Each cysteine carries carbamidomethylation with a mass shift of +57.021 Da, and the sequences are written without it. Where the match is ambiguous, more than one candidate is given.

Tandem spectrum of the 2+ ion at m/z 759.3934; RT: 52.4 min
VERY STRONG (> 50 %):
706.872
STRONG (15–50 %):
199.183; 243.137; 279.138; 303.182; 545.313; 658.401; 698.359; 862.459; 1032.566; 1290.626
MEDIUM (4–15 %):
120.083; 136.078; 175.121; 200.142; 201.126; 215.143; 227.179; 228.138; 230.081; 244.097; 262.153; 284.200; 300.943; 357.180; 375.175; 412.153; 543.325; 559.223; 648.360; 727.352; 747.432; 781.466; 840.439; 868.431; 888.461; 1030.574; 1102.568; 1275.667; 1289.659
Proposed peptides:
#1 LENEGLDVCLLSR (almost certain, 99%)
Precursor error: +11.0 ppm | Source protein: Transcriptional regulator (ytcD, A0A1D2KGF9) | Protein positions: 104-116 | Species: Brochothrix thermosphacta | Neutral mass: 1516.772 Da | Stretches of unproven order: L1-E2, G5-L6, C9-L11
Peak annotations: 175.12 [y1 +R], 262.15 [y2 +S], 648.36 [y5 +CLL], 747.43 [y6 +V], 862.46 [y7 +D], 1032.57 [y9 +GL], 1275.67 [y11 +NE], 243.14 [b2 +LE], 357.18 [b3 +N], 215.14 [a2]

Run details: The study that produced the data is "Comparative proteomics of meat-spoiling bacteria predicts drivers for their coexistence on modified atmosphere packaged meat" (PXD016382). Sample details: material: bacterial cells; medium: meat simulation medium; time: exponential growth phase. The proteins were cleaved with trypsin. The instrument in this experiment was Q Exactive HF-X; ions were fragmented by HCD.